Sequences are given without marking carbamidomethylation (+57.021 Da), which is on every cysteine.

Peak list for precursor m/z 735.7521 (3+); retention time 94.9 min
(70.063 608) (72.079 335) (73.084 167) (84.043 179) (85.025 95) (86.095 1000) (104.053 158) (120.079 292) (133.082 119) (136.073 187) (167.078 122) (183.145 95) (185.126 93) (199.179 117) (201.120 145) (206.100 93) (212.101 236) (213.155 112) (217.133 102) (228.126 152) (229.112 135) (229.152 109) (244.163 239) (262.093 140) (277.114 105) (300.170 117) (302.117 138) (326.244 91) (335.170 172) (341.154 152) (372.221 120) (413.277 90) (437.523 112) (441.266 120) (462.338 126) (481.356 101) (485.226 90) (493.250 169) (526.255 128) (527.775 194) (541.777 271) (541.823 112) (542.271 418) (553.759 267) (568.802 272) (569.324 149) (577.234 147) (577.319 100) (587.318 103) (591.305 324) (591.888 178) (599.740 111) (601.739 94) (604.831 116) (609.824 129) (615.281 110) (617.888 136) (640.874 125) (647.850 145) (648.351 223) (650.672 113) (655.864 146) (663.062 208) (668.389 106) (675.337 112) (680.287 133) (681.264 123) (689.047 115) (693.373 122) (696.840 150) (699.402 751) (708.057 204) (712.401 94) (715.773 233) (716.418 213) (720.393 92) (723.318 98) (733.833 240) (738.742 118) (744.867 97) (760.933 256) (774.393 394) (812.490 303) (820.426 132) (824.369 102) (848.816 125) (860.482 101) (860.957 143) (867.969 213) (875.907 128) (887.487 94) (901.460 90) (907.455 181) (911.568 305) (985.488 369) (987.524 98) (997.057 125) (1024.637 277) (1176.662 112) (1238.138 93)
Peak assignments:
244.163 → y2
372.221 → y3
699.402 → y6
812.490 → y7
911.568 → y8
1024.637 → y9
716.418 → y13(2+)
675.337 → b5
774.393 → b6
985.488 → b8
493.250 → b8(2+)
541.777 → b9(2+)
591.305 → b10(2+)
647.850 → b11(2+)
867.969 → b15(2+)
326.244 → internal-LVI
70.063 → immonium P
72.079 → immonium V
84.043 → immonium Q-NH3
86.095 → immonium L/I
120.079 → immonium F
136.073 → immonium Y
648.351 → b11(2+) M+1
Shortlist:
  LFHNYVPNPVLVIIDVQPK: firm, 99%
Modified residues: none
Formula: C106H165N25O26
Precursor mass error: -0.6 ppm
Share of listed intensity explained: 40%
Measured neutral mass: 2204.234 Da

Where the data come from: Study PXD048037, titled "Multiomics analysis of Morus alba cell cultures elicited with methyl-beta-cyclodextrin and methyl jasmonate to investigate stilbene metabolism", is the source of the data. Source species: Morus alba. Experimental condition: material: suspension culture cells; extract: total protein, phenol extraction, tryptic digest. The proteins underwent trypsin digestion. Fragment spectra were generated by CID and measured on 6550 iFunnel Q-TOF LC/MS.